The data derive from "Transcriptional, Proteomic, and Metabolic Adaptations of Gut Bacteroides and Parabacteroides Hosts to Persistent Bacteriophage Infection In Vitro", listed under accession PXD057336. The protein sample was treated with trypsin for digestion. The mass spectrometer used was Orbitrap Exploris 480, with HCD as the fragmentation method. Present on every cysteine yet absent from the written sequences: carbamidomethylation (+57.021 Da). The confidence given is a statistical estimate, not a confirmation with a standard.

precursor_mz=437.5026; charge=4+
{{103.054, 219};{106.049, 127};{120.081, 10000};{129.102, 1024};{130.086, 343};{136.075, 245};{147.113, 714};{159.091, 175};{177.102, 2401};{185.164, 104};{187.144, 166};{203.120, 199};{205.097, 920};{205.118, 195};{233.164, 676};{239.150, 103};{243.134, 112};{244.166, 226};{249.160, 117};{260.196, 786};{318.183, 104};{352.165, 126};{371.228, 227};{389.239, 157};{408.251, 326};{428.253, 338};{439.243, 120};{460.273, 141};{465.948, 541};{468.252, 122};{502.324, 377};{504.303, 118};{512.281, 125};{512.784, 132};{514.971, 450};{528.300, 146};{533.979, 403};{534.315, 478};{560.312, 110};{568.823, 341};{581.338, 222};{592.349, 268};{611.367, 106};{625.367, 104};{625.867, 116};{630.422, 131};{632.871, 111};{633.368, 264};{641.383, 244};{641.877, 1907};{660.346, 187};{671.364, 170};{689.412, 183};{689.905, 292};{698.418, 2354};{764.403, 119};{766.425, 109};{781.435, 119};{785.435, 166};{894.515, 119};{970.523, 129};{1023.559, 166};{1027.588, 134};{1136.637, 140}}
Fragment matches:
120.081	Imm-F
129.102	y1-H2O
130.086	y1-NH3
147.113	y1
177.102	a2
205.097	b2
243.134	LE internal
260.196	y2
318.183	GFI internal
352.165	b3
371.228	y3-H2O
389.239	y3
408.251	y7++
428.253	y11+++
465.948	y12+++
468.252	VRPD internal
502.324	y4
514.971	y13+++
533.979	y14+++
534.315	y14+++ 13C
592.349	y10++
630.422	y5
632.871	y11-H2O++
633.368	y11-NH3++
641.877	y11++
671.364	b12-NH3++
689.412	y12-H2O++
689.905	y12-NH3++
698.418	y12++
Possible peptides:
  FGFIVRPDANKLEIK [almost certain]
Theoretical neutral mass: 1745.9828 Da
Cleavages seen: 11 of 14
Species: Bacteroides intestinalis